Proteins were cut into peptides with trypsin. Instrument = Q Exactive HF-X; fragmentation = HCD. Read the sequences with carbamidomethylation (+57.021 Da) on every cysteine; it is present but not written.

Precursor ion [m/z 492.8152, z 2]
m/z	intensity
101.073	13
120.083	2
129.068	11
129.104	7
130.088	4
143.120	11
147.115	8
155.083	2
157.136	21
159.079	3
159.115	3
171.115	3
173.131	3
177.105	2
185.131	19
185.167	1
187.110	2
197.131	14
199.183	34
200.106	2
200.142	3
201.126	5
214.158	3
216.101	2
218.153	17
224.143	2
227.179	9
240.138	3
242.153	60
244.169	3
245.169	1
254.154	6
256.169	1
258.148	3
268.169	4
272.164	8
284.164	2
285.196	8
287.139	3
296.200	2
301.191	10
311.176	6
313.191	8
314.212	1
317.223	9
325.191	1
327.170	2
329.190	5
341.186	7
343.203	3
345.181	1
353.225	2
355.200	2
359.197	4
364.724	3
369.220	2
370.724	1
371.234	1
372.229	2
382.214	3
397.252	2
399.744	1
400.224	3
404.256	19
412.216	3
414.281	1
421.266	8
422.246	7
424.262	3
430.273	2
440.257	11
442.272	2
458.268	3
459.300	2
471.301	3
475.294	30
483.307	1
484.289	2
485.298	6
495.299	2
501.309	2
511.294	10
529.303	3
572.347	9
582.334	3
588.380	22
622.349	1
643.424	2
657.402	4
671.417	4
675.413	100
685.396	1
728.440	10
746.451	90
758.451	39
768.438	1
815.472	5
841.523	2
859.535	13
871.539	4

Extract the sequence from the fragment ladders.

A precursor at m/z 492.8152 with charge 2+ means a neutral mass of 983.616 Da.

From a start of water plus a proton (19.018), the y ions read from the C-terminal end:
y1 147.115: +128.097 = K
y2 244.169: +97.054 = P
y3 301.191: +57.022 = G
y4 414.281: +113.090 = L/I
y5 471.301: +57.020 = G
y6 572.347: +101.046 = T
y7 671.417: +99.070 = V
y8 758.451: +87.034 = S
y9 871.539: +113.088 = L/I
Mass difference, last y ion to MH+: 113.08 = L/I

The b series is read from the N-terminus and starts from a proton (1.007):
b2 227.179: +226.172 = possibly L/I + L/I
b3 314.212: +87.033 = S

Matched peptide: LLSVTGIGPK. Calculated mass: 983.602 Da. The mass differences alone cannot distinguish L from I.

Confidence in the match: near certain
Annotated peaks: y8 = 758.45; a2 = 199.18; y3 = 301.19; y6 = 572.35; b2 = 227.18; y1 = 147.12; y1-18 = 129.10; y9 = 871.54; y7 = 671.42; y1-17 = 130.09; y2 = 244.17; y5 = 471.30; b3-18 = 296.20; y3-17 = 284.16; y4-17 = 397.25; b3 = 314.21; y4 = 414.28; y8-18^2 = 370.72